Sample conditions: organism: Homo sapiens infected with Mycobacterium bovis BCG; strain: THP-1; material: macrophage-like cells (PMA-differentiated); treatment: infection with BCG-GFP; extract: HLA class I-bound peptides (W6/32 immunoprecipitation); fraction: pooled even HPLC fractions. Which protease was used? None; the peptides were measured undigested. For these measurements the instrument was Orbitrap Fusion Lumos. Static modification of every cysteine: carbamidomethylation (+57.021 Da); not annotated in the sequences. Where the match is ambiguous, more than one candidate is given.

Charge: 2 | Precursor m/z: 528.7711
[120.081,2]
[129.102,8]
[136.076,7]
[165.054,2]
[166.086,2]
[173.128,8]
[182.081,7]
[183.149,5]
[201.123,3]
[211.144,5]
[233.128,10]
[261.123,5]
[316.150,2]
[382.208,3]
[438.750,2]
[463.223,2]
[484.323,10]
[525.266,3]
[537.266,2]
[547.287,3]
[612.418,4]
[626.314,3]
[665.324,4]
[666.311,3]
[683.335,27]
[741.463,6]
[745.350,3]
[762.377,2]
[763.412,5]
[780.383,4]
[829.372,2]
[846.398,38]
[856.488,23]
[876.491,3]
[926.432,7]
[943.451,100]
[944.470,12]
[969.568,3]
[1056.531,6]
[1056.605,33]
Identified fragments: Imm-Y (136.076) | y1 (182.081) | a2 (183.149) | b2 (211.144) | internal-PY-CO (233.128) | internal-PY (261.123) | y8-H2O^2 (463.223) | y4 (525.266) | internal-PYGTK (547.287) | y5 (626.314) | y6-H2O (665.324) | y6-NH3 (666.311) | y6 (683.335) | y7-NH3 (829.372) | y7 (846.398) | y8-NH3 (926.432) | y8 (943.451) | parent (1056.531)
Leading candidate: IPYGTKSQY
Match confidence: very high, 99%
Mods: none; Elemental formula: C49H73N11O15; Calculated monoisotopic mass: 1055.5288 Da; Precursor mass error: -1.1 ppm; Cleavages seen: 6 of 8; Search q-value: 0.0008; Observed mass: 1055.528 Da; Residues whose order the peaks leave open: K6-Q8